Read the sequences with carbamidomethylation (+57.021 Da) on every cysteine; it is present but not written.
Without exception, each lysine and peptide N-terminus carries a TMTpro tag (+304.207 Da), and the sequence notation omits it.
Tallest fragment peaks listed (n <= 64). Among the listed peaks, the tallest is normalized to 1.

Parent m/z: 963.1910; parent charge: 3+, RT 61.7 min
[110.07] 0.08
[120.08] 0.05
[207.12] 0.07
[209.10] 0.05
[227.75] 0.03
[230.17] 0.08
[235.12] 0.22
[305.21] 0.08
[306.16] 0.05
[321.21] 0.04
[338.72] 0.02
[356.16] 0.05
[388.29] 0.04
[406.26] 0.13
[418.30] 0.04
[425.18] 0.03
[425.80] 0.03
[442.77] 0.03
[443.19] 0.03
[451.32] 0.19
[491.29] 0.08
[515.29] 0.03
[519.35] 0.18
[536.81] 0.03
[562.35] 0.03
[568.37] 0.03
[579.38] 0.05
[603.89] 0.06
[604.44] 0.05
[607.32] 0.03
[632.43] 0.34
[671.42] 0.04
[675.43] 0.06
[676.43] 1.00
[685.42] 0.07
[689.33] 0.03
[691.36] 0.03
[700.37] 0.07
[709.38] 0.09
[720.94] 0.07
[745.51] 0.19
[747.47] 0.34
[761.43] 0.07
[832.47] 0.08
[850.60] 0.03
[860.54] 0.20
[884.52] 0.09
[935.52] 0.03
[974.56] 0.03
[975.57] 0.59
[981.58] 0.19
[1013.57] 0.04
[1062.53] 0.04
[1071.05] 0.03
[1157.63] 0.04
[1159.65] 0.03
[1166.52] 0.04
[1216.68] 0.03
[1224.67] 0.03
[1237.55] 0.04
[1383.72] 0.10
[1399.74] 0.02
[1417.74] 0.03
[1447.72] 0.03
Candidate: TLIIDDPSGNSFVENPHAPQK (prob. 99%)
PTMs: only the fixed ones
Theoretical neutral mass: 2886.5373 Da
Error: +4.8 ppm
Intensity explained: 76%
Protein match: Zinc finger protein ZPR1 (ZPR1, O75312)
Residues: 193-213
Observed mass: 2886.551 Da
Cleavage: one end was not made by the enzyme
Order not fixed by the main ion series: P7-S8, N10-S11, F12-V13, E14-N15
Interpreted peaks:
676.43 → y3
975.57 → b6
632.43 → b3
747.47 → y4
235.12 → int. PH
860.54 → b5
451.32 → y1
981.58 → y6
745.51 → b4
519.35 → b2
406.26 → b1
884.52 → y5
305.21 → tag ion
491.29 → y6^2
110.07 → imm(H)
207.12 → int. PH-CO
356.16 → int. PSGN
120.08 → imm(F)
579.38 → y2
306.16 → int. PHA
604.44 → a3
209.10 → int. HA
1062.53 → b17-NH3^2
1159.65 → b8
1216.68 → b9
1071.05 → b17^2
1417.74 → b11
442.77 → y5^2
443.19 → int. PSGNS
1224.67 → y8
562.35 → y2-NH3
338.72 → y3^2
1399.74 → b11-H2O

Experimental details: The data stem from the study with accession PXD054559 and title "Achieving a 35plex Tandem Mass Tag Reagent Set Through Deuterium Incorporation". Species: Homo sapiens. Experimental condition: material: cells. Proteolysis: trypsin. MS2 fragmentation method: HCD.